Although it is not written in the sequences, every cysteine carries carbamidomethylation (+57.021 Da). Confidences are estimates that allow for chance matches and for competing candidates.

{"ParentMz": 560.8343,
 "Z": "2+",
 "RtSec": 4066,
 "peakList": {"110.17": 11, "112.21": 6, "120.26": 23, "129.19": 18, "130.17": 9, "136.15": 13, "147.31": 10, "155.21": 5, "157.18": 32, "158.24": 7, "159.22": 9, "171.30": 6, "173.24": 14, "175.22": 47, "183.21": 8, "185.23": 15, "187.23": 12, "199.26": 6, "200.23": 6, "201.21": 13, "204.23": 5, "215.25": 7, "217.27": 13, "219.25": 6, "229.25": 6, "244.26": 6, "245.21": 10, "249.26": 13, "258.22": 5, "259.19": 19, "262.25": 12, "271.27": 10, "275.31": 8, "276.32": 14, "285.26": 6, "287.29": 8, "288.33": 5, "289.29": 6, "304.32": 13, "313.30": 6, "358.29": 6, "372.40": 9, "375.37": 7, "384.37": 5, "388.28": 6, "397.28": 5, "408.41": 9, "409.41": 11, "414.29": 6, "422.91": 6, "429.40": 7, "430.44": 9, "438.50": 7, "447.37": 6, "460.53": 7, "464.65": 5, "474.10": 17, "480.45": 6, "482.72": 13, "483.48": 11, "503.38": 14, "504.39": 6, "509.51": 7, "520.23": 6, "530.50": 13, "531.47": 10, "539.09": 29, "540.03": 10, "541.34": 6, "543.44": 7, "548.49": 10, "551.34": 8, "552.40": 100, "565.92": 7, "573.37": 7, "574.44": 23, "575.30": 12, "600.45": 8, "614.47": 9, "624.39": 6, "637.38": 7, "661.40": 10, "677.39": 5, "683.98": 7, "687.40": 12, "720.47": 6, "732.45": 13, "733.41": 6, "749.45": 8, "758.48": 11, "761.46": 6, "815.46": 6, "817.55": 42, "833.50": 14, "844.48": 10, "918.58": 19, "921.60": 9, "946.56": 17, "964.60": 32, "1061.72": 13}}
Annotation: {"y(1)": 175.22, "y(5)": 573.37, "y(6)": 720.47, "y(7)": 817.55, "y(7)(2+)": 409.41, "y(8)": 964.60, "b(2)": 304.32, "b(5)": 661.40, "b(6)": 732.45, "b(7)": 833.50, "b(8)": 946.56, "y(1)-H2O": 157.18, "b(3)-NH3": 384.37, "b(7)-H2O": 815.46, "a(1)": 129.19, "a(8)": 918.58, "immonium F": 120.26, "b(6) iso1": 733.41}
Best candidate: RFPFLATLR
Confidence in the match: low, 50%
Other possibilities: RFPFIATLR, low, 50%
Neutral mass: 1119.654 Da

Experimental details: Taxonomy: Salmonella phage SPN3US. Recorded for this sample: material: cells; medium: M9CA medium with glucose. Enzyme used for proteolysis: trypsin. Instrument used: Orbitrap Fusion Lumos. Fragment masses are of low resolution, good to about 0.5 m/z.